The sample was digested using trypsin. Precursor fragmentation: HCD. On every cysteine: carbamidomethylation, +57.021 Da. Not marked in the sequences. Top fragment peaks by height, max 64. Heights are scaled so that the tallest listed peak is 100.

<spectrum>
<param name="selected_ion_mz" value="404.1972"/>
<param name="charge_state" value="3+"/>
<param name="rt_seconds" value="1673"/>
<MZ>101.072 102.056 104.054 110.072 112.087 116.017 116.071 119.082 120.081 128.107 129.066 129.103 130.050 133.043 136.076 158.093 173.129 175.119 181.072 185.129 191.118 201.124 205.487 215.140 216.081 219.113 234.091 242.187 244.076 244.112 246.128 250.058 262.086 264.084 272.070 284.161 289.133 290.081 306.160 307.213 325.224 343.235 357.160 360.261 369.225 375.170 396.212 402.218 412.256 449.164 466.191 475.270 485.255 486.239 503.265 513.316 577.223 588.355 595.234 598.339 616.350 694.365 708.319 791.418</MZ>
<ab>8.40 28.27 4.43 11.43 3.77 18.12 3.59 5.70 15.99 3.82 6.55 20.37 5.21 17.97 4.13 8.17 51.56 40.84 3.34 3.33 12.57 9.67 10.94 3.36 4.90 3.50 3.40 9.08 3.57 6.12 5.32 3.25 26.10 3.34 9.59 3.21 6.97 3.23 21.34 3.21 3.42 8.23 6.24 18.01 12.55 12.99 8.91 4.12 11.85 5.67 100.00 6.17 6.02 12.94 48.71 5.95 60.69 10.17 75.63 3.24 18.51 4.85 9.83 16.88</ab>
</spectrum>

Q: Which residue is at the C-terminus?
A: Arginine [R].

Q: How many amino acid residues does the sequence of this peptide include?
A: 9 residues.

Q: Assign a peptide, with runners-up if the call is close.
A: KLTCLECMR (99%)

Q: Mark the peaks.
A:
ion	m/z
immonium E	102.056
immonium M	104.054
immonium R-NH3	112.087
immonium C(cam)	133.043
y1-NH3	158.093
y1	175.119
int(LT)	215.140
int(TC-CO)	234.091
b2	242.187
int(TC-H2O)	244.076
int(TC)	262.086
int(EC-H2O)	272.070
y2-NH3	289.133
int(EC)	290.081
y2	306.160
b3-H2O	325.224
b3	343.235
int(LTC-H2O)	357.160
int(LTC)	375.170
y3-NH3	449.164
y3	466.191
a4	475.270
b4-H2O	485.255
b4-NH3	486.239
b4	503.265
y4-H2O	577.223
a5	588.355
y4	595.234
b5-H2O	598.339
b5	616.350
y5	708.319

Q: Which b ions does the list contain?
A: b2, b3, b4 and b5.

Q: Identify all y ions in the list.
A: y1, y2, y3, y4 and y5.

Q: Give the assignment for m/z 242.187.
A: The annotation at m/z 242.187 is b2, which stands for the first 2 residues (KL), charge 1+.